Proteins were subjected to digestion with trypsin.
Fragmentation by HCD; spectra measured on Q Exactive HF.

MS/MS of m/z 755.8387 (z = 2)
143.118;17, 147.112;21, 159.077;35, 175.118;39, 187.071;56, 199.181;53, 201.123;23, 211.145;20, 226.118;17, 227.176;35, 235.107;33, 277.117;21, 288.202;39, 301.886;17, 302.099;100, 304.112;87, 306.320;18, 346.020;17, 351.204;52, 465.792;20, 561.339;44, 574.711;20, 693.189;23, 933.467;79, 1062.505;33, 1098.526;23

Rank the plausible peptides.
DADFEGADEPIFGK, confident

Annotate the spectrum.
b3 at 302.099, y9 at 933.467, b2 at 187.071, y3 at 351.204, y5 at 561.339, a2 at 159.077, y10 at 1062.505, int(FE) at 277.117, y1 at 147.112, int(PI) at 211.145

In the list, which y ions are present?
y1, y3, y5, y9 and y10.

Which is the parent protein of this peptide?
RNA helicase (MTREX, A0AAF6DLQ5), residues 63 to 76; the same sequence is also encoded elsewhere (other genes: 1).

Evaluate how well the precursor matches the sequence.
Calc. m/z 755.8385, error +0.3 ppm.

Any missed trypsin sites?
Zero.